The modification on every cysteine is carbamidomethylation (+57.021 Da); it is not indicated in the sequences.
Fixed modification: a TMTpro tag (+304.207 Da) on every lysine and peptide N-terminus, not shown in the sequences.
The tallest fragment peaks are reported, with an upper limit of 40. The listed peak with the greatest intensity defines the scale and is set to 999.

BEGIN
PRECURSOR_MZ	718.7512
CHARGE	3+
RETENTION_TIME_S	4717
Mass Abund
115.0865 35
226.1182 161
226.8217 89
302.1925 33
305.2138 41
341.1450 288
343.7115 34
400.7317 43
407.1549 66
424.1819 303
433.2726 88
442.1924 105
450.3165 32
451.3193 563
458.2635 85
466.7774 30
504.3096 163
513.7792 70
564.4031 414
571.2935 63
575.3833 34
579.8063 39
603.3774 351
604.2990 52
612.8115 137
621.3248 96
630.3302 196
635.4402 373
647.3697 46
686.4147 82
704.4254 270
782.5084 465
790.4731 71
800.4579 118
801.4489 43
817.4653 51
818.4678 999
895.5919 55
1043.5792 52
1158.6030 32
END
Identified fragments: PQ internal at 226.1182, intact tag at 305.2138, PQN[+0.9840] internal at 341.1450, b1 at 433.2726, PQN[+0.9840]T internal at 442.1924, y1 at 451.3193, b2 at 504.3096, y2 at 564.4031, a3 at 575.3833, b3 at 603.3774, y3 at 635.4402, b4-H2O at 686.4147, b4 at 704.4254, y4 at 782.5084, a5 at 790.4731, b5-H2O at 800.4579, b5-NH3 at 801.4489, y12-NH3²⁺ at 817.4653, b5 at 818.4678, y5 at 895.5919, b7 at 1043.5792, b8 at 1158.6030
Ranking:
#1 QAVTNPQN[+0.9840]TLFAIK - fairly high, 95%
Precursor error: -1.1 ppm
Intensity explained: 77%
Bond coverage: 12 of 13
Order taken from the database: P6-Q7

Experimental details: The protein sample was treated with trypsin for digestion. The instrument used was Orbitrap Fusion Lumos.